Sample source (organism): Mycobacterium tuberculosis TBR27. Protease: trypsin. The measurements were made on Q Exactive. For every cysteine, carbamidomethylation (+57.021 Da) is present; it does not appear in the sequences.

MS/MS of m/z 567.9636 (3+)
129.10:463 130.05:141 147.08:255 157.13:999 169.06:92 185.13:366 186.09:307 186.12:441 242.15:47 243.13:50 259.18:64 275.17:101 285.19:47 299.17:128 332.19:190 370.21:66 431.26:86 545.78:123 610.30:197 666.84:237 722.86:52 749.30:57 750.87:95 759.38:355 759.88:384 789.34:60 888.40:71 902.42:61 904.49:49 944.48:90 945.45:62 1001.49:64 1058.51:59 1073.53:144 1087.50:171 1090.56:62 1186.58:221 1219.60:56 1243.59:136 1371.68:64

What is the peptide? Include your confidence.
ALGQIEADRTSEVGKQ
Posterior probability: 99%
Competing matches: none close

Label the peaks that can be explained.
a2 (157.13), int(GK) (186.12), y14^2+ isotope (759.88), b2 (185.13), y14^2+ (759.38), int(GQ) (186.09), y1 (147.08), y12^2+ (666.84), y11^2+ (610.30), y3 (332.19), y10-17 (1073.53), y1-17 (130.05), int(LGQ) (299.17), y10^2+ (545.78), y2 (275.17), y14-17^2+ (750.87), y4 (431.26), b4 (370.21), y10 (1090.56), y11 (1219.60), int(IE) (243.13), y8 (904.49), b3 (242.15), int(VGK) (285.19)

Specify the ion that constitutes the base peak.
The peak at m/z 157.13 comes from a2, that is, the first 2 residues (AL), charge 1+, minus CO.